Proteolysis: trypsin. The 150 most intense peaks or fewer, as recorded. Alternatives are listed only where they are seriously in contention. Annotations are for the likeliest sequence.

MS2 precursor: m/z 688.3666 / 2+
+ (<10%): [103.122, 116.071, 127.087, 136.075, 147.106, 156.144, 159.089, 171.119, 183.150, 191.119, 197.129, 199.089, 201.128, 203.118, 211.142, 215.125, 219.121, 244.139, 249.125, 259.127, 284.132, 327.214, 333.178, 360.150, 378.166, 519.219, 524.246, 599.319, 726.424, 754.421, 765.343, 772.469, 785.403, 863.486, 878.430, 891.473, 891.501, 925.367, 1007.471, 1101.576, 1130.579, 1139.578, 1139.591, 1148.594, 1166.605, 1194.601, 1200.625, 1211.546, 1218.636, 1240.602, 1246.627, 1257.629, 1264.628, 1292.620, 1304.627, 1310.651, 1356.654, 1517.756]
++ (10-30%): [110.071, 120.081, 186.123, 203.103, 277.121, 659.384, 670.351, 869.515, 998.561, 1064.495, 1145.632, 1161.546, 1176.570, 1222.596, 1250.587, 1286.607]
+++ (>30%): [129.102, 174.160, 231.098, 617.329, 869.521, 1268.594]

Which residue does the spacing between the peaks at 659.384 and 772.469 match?
Peak-to-peak difference 113.085; matches leucine or isoleucine (L/I), residue mass 113.084.

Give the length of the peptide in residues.
The peptide is 13 residues long.

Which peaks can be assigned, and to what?
y7 = 659.38, y8 +I = 772.47, y9 +P = 869.52, y10 +E = 998.56, y11 +F = 1145.63, b2 +TE = 231.10, b3 +F = 378.17, b11 = 1130.58, a2 = 203.10, imm. F = 120.08

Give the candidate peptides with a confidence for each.
TEFEPIGGVISAR, probability 0.99

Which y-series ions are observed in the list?
y7, y8, y9, y10 and y11.

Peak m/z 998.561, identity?
That peak, m/z 998.561, is y10: the last 10 residues (EPIGGVISAR), charge 1+.